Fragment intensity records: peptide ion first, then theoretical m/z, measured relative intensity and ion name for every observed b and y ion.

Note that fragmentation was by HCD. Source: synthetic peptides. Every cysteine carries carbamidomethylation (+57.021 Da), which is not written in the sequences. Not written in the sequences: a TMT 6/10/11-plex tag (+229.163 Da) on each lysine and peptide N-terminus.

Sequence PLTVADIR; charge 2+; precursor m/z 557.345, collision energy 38
pico 175.119 intens. 130 "y1" | pico 288.203 intens. 1000 "y2" | pico 440.307 intens. 60 "b2"
pico 541.355 intens. 90 "b3" | pico 640.423 intens. 60 "b4" | pico 674.383 intens. 10 "y6"
pico 711.460 intens. 40 "b5" | pico 826.487 intens. 430 "b6"

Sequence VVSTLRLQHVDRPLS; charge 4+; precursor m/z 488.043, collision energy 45
pico 106.050 intens. 50 "y1" | pico 110.071 intens. 1000 "H immonium" | pico 219.134 intens. 20 "y2"
pico 316.187 intens. 80 "y3" | pico 329.239 intens. 440 "b1" | pico 412.225 intens. 20 "y7^2"
pico 428.307 intens. 200 "b2" | pico 443.290 intens. 340 "b6^2" | pico 472.288 intens. 210 "y4"
pico 493.294 intens. 30 "b11^3" | pico 499.832 intens. 70 "b7^2" | pico 515.339 intens. 110 "b3"
pico 563.861 intens. 360 "b8^2" | pico 587.315 intens. 320 "y5" | pico 610.847 intens. 20 "y10^2"
pico 616.387 intens. 120 "b4" | pico 632.390 intens. 110 "b9^2" | pico 681.925 intens. 20 "b10^2"
pico 686.383 intens. 220 "y6" | pico 717.912 intens. 20 "y12^2" | pico 729.471 intens. 50 "b5"
pico 739.438 intens. 40 "b11^2" | pico 761.428 intens. 30 "y13^2" | pico 810.963 intens. 20 "y14^2"
pico 817.489 intens. 20 "b12^2" | pico 823.442 intens. 60 "y7"

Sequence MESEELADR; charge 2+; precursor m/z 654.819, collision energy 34
pico 175.119 intens. 1000 "y1" | pico 290.146 intens. 30 "y2" | pico 361.211 intens. 130 "b1"
pico 474.267 intens. 230 "y4" | pico 490.253 intens. 170 "b2" | pico 577.285 intens. 50 "b3"
pico 603.310 intens. 120 "y5" | pico 706.328 intens. 190 "b4" | pico 732.352 intens. 20 "y6"
pico 819.384 intens. 120 "y7" | pico 835.370 intens. 360 "b5" | pico 948.427 intens. 220 "y8"
pico 1019.492 intens. 80 "b7" | pico 1134.519 intens. 310 "b8"